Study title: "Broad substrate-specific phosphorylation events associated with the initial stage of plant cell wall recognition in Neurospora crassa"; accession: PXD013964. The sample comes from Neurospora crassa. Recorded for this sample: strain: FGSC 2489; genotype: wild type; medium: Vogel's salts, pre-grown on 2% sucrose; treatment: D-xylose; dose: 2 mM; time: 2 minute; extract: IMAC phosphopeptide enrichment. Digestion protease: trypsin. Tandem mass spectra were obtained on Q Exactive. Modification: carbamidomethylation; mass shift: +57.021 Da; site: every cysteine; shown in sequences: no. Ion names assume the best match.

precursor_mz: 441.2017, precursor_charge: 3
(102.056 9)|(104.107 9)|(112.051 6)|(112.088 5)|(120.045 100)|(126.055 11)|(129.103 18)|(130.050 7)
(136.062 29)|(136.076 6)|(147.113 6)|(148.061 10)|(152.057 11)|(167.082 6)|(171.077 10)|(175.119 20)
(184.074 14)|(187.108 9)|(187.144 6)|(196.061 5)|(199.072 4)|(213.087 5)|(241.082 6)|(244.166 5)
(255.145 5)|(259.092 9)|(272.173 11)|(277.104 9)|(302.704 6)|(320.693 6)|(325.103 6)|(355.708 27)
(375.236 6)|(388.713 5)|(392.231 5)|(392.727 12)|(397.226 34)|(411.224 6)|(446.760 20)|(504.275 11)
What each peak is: 102.06 a1; 112.09 imm(R-NH3); 175.12 y1; 199.07 b2-H2O; 255.15 y2-NH3; 272.17 y2; 355.71 y6++; 397.23 y7-H3PO4++; 446.76 y8-H3PO4++; 504.28 y9-H3PO4++
Peptide: ESDVT[+79.9663]PNRAPR, probability 0.99
Theoretical neutral mass: 1320.5823 Da | Precursor mass error: +0.7 ppm | Intensity explained: 30% | Backbone bonds with an ion: 3 of 10 | From protein: Rho termination factor N-terminal domain-containing protein (NCU04232, Q1K7K0) | Protein's organism: Neurospora crassa